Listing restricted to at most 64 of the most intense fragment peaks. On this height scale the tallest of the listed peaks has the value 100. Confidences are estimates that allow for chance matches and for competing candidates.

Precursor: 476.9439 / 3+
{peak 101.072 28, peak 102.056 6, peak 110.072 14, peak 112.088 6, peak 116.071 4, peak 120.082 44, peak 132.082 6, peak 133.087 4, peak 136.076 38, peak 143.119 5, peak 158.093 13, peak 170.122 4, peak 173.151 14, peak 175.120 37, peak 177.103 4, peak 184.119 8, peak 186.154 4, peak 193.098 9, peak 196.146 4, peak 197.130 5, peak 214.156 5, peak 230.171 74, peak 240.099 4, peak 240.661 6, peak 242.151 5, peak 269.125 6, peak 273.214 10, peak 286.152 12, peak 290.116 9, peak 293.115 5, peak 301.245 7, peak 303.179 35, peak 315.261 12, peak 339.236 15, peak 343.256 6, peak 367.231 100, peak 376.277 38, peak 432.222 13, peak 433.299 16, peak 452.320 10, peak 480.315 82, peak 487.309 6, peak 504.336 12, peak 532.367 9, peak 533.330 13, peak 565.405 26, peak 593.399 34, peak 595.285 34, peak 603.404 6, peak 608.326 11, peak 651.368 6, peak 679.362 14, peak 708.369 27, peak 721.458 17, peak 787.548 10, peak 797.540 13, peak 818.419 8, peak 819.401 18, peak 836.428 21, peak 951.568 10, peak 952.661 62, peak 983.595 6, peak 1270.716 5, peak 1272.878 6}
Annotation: 175.120 -> y1 +R, 303.179 -> y2 +Q, 432.222 -> y3 +E, 595.285 -> y4 +Y, 708.369 -> y5 +L, 836.428 -> y6 +Q, 367.231 -> b1 +[TMT6plex]-H, 184.119 -> b1^2+, 480.315 -> b2 +L, 240.661 -> b2^2+, 593.399 -> b3 +I, 721.458 -> b4 +Q, 158.093 -> y1-17, 286.152 -> y2-17, 818.419 -> y6-18, 819.401 -> y6-17, 339.236 -> a1, 452.320 -> a2, 565.405 -> a3, 214.156 -> internal IQ-28, 242.151 -> internal IQ, 293.115 -> internal YE, 101.072 -> immonium Q, 102.056 -> immonium E, 110.072 -> immonium H, 112.088 -> immonium R-17, 136.076 -> immonium Y, 230.171 -> intact tag
ID: [TMT6plex]-HLIQLYEQR [99%]
Formula: C62[13C]4H106N17[15N]O17 | Precursor error: +0.8 ppm | Share of listed intensity explained: 63% | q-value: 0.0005 | Protein's organism: Cupriavidus necator | Measured neutral mass: 1427.810 Da | Order not shown by the fragments: none

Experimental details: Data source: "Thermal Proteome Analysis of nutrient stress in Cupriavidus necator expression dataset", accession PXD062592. The sample was obtained from Cupriavidus necator H16. The sample: strain: H16; material: cells. The peptides result from digestion with trypsin. Spectra were acquired on Q Exactive. Charge deconvolution was applied to those fragments whose charge was readable.